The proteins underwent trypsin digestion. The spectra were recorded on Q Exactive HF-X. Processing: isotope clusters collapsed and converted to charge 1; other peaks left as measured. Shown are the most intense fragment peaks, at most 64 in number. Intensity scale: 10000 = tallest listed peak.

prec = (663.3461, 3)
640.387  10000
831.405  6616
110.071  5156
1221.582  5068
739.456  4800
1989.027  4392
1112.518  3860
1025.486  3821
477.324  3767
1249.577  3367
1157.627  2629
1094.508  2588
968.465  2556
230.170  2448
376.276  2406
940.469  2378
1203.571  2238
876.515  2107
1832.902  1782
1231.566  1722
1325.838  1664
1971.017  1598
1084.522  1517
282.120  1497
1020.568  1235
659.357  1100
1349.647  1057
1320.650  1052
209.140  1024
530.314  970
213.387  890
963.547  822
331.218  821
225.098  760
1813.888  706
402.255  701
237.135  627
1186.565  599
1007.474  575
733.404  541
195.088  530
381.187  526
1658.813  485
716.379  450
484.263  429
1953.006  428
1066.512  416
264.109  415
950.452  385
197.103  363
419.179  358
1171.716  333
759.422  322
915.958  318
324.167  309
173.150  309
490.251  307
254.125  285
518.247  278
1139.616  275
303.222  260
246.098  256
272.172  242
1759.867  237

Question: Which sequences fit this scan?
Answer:
- (+229.16)-TAQEGDHGSHVYTK(+229.16) (prob. 99%)

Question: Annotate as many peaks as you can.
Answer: H immonium 110.07 | internal HG 195.09 | internal SH-CO 197.10 | internal HV-CO 209.14 | internal SH 225.10 | intact tag 230.17 | internal HV 237.14 | internal HGS-H2O 264.11 | internal HGS 282.12 | a1+ 303.22 | internal SHV 324.17 | b1+ 331.22 | y1+ 376.28 | internal GSHV 381.19 | b2+ 402.26 | internal HGSH 419.18 | y2+ 477.32 | b3+ 530.31 | y3+ 640.39 | b4+ 659.36 | b5+ 716.38 | y4+ 739.46 | b6+ 831.41 | y5+ 876.52 | a7+ 940.47 | b7-H2O+ 950.45 | y6+ 963.55 | b7+ 968.47 | b8-H2O+ 1007.47 | y7+ 1020.57 | b8+ 1025.49 | a9+ 1084.52 | b9-H2O+ 1094.51 | b9+ 1112.52 | y8-H2O+ 1139.62 | y8+ 1157.63 | a10+ 1221.58 | b10-H2O+ 1231.57 | b10+ 1249.58

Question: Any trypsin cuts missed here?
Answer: None present.

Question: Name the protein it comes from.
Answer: Alpha-2-macroglobulin (A2M, P01023), residues 1134 to 1147.

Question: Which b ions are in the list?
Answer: b1, b2, b3, b4, b5, b6, b7, b8, b9 and b10.

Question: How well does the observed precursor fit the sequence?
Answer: Since the calculated m/z is 663.3461, the error works out to 0.0 ppm.